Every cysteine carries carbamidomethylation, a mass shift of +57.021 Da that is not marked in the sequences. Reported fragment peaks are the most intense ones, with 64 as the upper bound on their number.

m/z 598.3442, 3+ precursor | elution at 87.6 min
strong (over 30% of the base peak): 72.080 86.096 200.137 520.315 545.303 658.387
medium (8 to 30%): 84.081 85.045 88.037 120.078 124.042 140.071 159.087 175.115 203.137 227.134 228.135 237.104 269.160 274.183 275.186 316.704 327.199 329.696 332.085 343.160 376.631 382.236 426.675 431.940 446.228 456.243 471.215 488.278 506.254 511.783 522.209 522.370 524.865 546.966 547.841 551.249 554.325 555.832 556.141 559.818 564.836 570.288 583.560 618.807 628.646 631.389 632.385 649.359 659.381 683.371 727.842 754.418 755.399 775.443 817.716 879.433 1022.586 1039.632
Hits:
1. NINEVLAPK(+43.01)LIGVDVR 0.90
Modifications: carbamylation on K9
Molecular formula: C79H137N23O24
Share of listed intensity explained: 49%
Cleavages seen: 10 of 15
Neutral mass: 1792.011 Da
Stretches of unproven order: N1-I2, N3-E4, P8-K9, V13-D14, V15-R16
What each peak is:
86.096  imm(L/I)
200.137  a2
520.315  y9²⁺
545.303  y5
658.387  y6
72.080  imm(V)
269.160  int PK(+43.01)
683.371  b6
274.183  y2
511.783  b9²⁺
559.818  b10-NH3²⁺
488.278  y4
456.243  int INEV
1039.632  y9
228.135  b2
1022.586  y9-NH3
555.832  y10²⁺
471.215  b4
343.160  int NEV
329.696  y6²⁺
754.418  b7
570.288  b5

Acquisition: The sample was sourced from Morus alba. Proteins were cut into peptides with trypsin. Acquired on 6550 iFunnel Q-TOF LC/MS with CID.